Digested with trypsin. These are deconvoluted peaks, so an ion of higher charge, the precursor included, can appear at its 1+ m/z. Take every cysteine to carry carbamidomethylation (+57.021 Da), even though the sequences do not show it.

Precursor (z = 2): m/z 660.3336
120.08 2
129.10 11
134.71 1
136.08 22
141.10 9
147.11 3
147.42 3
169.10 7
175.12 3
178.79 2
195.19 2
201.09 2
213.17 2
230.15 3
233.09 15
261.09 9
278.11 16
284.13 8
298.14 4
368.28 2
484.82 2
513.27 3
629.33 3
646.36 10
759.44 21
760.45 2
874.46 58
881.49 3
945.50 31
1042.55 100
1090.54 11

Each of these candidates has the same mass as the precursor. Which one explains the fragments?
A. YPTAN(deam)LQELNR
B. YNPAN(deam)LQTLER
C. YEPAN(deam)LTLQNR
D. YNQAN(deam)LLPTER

B, i.e. YNPAN(deam)LQTLER. Matches (b and y ions) = 1 for A, 7 for B, 1 for C and 3 for D.

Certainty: 0.99
Annotated peaks: 136.08 -> imm(Y) | 141.10 -> internal PA-CO | 169.10 -> internal PA | 175.12 -> y1 | 261.09 -> b2-NH3 | 278.11 -> b2 | 284.13 -> internal PAN(deam) | 513.27 -> y9-NH3++ | 629.33 -> y5-NH3 | 646.36 -> y5 | 759.44 -> y6 | 874.46 -> y7 | 945.50 -> y8 | 1042.55 -> y9